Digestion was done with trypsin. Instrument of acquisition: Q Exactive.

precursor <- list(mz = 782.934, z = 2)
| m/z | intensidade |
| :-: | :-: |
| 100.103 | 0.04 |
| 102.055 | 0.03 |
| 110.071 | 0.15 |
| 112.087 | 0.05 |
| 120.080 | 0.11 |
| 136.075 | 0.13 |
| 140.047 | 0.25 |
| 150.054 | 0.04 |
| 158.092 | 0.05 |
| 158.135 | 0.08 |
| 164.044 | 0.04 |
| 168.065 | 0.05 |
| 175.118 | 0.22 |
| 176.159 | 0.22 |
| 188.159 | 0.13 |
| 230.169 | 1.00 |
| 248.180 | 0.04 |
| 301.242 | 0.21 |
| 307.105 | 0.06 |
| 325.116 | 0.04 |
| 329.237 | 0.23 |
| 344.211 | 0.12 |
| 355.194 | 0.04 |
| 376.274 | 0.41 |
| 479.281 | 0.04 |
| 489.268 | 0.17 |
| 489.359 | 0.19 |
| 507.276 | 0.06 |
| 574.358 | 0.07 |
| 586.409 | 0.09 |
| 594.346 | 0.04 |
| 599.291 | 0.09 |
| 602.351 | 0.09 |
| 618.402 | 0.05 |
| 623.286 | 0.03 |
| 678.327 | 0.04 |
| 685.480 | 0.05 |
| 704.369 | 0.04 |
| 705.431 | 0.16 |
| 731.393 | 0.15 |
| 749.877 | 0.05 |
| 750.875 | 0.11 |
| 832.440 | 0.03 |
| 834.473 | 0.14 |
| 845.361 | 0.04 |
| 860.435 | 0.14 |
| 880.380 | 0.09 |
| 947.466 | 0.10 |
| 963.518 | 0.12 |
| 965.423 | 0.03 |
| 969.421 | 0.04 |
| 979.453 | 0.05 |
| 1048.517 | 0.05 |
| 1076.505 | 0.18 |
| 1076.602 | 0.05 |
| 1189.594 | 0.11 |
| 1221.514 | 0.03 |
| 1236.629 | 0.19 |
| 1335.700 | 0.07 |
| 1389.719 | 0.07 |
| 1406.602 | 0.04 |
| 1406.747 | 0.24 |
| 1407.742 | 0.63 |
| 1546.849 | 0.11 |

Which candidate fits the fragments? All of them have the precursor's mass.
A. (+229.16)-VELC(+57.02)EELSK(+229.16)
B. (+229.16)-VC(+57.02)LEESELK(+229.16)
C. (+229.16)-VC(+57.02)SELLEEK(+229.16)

B, that is, (+229.16)-VC(+57.02)LEESELK(+229.16). Matched b and y ion counts: 8 for A, 16 for B and 6 for C.

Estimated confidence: 0.99
Assigned peaks:
102.055	imm E
230.169	tag ion
301.242	a1
329.237	b1
344.211	y4-H2O^2
376.274	y1
489.268	b2
489.359	y2
574.358	a3
602.351	b3
618.402	y3
705.431	y4
731.393	b4
832.440	a5
834.473	y5
860.435	b5
947.466	b6
963.518	y6
1048.517	a7
1076.505	b7
1076.602	y7
1189.594	b8
1236.629	y8